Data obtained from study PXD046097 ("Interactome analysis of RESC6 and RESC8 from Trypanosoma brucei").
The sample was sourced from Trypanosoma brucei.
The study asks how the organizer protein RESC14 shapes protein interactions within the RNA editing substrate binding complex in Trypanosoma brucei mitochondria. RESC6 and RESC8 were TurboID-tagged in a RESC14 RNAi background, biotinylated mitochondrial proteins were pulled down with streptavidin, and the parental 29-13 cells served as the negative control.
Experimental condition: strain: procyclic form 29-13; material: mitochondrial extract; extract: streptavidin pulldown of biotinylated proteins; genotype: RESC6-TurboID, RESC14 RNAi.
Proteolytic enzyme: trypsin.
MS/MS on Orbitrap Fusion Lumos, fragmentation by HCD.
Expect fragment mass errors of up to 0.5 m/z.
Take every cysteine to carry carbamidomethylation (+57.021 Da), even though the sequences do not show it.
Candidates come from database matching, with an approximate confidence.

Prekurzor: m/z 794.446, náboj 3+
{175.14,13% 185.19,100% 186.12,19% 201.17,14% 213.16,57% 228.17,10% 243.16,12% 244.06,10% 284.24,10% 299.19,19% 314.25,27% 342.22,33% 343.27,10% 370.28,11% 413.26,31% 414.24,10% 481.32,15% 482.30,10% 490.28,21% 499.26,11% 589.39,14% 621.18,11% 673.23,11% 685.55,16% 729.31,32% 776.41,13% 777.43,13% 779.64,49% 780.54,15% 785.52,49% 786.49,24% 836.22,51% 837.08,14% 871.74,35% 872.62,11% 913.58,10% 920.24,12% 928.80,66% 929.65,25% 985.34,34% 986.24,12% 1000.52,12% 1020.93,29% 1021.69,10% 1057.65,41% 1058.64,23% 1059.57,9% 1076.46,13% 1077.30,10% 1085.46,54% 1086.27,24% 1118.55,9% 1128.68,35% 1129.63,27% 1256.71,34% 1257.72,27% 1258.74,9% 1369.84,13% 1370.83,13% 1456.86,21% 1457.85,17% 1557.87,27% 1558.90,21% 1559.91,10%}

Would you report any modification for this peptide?
No, none to report.

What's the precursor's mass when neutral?
It is 2380.316 Da, since (m/z − 1.00728) × 3 gives that value.

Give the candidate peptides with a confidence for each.
VIEALNALTSLQAGSKPVVWER - secure

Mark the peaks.
ion	m/z
y1+	175.14
a2+	185.19
b2+	213.16
a3+	314.25
b3+	342.22
b4+	413.26
b4+ isotope	414.24
y3+	490.28
y4+	589.39
y12++	685.55
y13++	729.31
y14++	779.64
y6+	785.52
y6+ isotope	786.49
y15++	836.22
y16++	871.74
y7+	913.58
y17++	928.80
y18++	985.34
y8+	1000.52
y19++	1020.93
y9+	1057.65
y9+ isotope	1058.64
y20++	1085.46
y10+	1128.68
y10+ isotope	1129.63
y11+	1256.71
y11+ isotope	1257.72
y12+	1369.84
y12+ isotope	1370.83
y13+	1456.86
y13+ isotope	1457.85
y14+	1557.87
y14+ isotope	1558.90

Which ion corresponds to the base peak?
m/z 185.19 is due to a2+, that is, the first 2 residues (VI), charge 1+, minus CO.

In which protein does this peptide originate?
Uncharacterized protein (Tb11.01.2490, Q383K7), residues 66 to 87.

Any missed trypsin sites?
It has none.